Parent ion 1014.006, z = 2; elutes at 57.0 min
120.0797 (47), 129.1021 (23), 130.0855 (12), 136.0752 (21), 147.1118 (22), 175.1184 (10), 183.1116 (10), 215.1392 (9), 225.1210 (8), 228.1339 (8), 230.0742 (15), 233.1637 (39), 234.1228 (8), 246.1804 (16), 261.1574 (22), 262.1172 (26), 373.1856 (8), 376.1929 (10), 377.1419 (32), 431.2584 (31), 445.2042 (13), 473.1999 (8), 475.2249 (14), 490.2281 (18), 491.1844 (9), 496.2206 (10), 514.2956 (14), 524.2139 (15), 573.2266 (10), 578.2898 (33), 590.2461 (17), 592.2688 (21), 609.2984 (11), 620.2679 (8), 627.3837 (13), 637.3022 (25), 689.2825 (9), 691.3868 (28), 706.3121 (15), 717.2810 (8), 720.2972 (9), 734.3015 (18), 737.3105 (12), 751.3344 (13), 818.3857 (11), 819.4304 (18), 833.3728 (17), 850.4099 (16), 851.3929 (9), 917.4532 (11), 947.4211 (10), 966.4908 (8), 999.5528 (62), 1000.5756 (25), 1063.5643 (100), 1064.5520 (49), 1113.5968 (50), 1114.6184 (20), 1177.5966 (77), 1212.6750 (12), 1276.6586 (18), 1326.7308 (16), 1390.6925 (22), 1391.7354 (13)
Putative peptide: IFDNFNVNPFQLM(ox)GQVK, 99%
Modifications: oxidation on M13; Molecular formula: C93H139N23O26S; Calculated mass: 2025.9982 Da; Intensity explained: 72%; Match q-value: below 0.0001; Neutral mass: 2025.997 Da; Stretches of unproven order: I1-F2, G14-Q15
Marked peaks:
* 147.1118 = y1+
* 246.1804 = y2+
* 431.2584 = y4+
* 578.2898 = y5+
* 691.3868 = y6+
* 819.4304 = y7+
* 966.4908 = y8+
* 1063.5643 = y9+
* 1177.5966 = y10+
* 1276.6586 = y11+
* 1390.6925 = y12+
* 261.1574 = b2+
* 376.1929 = b3+
* 490.2281 = b4+
* 637.3022 = b5+
* 751.3344 = b6+
* 850.4099 = b7+
* 129.1021 = y1-H2O+
* 130.0855 = y1-NH3+
* 514.2956 = y5-CH4SO+
* 999.5528 = y9-CH4SO+
* 1113.5968 = y10-CH4SO+
* 473.1999 = b4-NH3+
* 620.2679 = b5-NH3+
* 734.3015 = b6-NH3+
* 833.3728 = b7-NH3+
* 947.4211 = b8-NH3+
* 233.1637 = a2+
* 609.2984 = a5+
* 228.1339 = internal QV
* 230.0742 = internal DN
* 234.1228 = internal NF-CO
* 262.1172 = internal NF
* 373.1856 = internal PFQ
* 377.1419 = internal FDN
* 475.2249 = internal NFNV
* 491.1844 = internal DNFN
* 524.2139 = internal FDNF
* 120.0797 = immonium F

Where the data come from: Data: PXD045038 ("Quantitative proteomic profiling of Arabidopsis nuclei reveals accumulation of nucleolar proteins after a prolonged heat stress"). The analysed material came from Arabidopsis thaliana. Experimental condition: strain: Col-0; material: seedling nuclei; time: 15-day-old seedlings; medium: MS medium with 1% sucrose; extract: nuclear protein extract. Digestion: trypsin. Data acquired on Q Exactive Plus.